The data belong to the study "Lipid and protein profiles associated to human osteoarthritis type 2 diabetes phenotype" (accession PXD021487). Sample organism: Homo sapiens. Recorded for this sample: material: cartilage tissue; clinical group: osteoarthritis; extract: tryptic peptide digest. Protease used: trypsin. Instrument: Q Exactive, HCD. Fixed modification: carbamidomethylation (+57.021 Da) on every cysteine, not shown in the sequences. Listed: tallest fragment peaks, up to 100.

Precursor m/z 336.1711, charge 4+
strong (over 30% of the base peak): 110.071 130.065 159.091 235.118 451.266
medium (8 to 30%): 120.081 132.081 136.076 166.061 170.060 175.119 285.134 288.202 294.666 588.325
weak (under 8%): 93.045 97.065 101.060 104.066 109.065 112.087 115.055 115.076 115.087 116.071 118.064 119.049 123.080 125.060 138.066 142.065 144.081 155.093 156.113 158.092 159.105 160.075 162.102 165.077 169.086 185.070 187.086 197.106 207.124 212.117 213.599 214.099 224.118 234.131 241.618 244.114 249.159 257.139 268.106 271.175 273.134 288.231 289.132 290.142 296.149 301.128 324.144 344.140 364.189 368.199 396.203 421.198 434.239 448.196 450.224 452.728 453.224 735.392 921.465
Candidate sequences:
1. PHWWFHYLR | 0.99
Chemical formula: C69H84N18O11
Calculated monoisotopic mass: 1340.6567 Da
Mass error: -1.0 ppm
Cleavages seen: 7 of 8
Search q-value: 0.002
Precursor neutral mass: 1340.655 Da
Peptide ends: one end was not made by the enzyme
Order not fixed by the main ion series: P1-H2
Peak labels: 110.071 = imm. H | 112.087 = imm. R-17 | 118.064 = b2^2+ | 120.081 = imm. F | 136.076 = imm. Y | 158.092 = y1-17 | 159.091 = imm. W | 175.119 = y1 | 207.124 = a2 | 235.118 = b2 | 257.139 = int. FH-28 | 271.175 = y2-17 | 273.134 = int. HY-28 | 285.134 = int. FH | 288.202 = y2 | 294.666 = y4^2+ | 296.149 = int. HW-28 | 301.128 = int. HY | 324.144 = int. HW | 368.199 = y5^2+ | 421.198 = b3 | 434.239 = y3-17 | 448.196 = int. FHY | 451.266 = y3 | 452.728 = y6-17^2+ | 588.325 = y4 | 735.392 = y5 | 921.465 = y6